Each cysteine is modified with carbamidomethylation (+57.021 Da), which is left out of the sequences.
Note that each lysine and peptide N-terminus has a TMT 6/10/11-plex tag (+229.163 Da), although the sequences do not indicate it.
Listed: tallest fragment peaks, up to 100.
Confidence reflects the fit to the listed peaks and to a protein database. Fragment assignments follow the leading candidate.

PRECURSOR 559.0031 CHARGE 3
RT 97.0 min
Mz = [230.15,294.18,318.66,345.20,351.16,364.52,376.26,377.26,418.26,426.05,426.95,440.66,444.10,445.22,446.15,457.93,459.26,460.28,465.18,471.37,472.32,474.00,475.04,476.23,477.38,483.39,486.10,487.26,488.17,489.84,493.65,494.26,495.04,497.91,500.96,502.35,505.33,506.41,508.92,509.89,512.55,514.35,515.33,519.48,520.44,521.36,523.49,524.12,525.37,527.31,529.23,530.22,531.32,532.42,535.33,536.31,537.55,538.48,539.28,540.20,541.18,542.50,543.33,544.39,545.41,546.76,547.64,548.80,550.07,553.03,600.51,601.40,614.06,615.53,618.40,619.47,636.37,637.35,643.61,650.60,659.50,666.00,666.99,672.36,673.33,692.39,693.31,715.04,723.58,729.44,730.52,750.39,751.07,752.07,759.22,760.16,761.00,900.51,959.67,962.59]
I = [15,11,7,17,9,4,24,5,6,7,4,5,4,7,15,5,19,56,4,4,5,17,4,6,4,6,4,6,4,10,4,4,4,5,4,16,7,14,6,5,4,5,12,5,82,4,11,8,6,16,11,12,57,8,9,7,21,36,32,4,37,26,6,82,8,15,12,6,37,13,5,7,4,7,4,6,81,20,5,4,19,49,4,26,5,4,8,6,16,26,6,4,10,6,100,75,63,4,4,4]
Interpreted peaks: 345.20 is b1, 376.26 is y1, 377.26 is y1 iso1, 418.26 is a2, 446.15 is b2, 474.00 is y6 2+, 502.35 is y7 2+, 520.44 is b8 2+, 531.32 is a3, 539.28 is y2, 540.20 is y2 iso1, 553.03 is precursor-H2O 3+, 618.40 is y3-H2O, 636.37 is y3, 637.35 is y3 iso1, 666.00 is y10 2+, 672.36 is b4, 673.33 is b4 iso1, 729.44 is b5, 730.52 is b5 iso1
Interpretation: DTLLGPGRPYK [99%]
Modified residues: only the fixed ones; Formula: C71[13C]8H129N17[15N]2O20; Theoretical neutral mass: 1673.9870 Da; Explained intensity: 33%; Cleavages seen: 7 of 10; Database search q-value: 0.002; Protein: L-dopachrome tautomerase (Dct, P29812); Location: 195-205; Protein's organism: Mus musculus

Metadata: Species sampled: Mus musculus. Digestion: trypsin. Instrument and fragmentation method: Orbitrap Fusion Lumos, CID. MS2 resolution: low (0.5 m/z tolerance).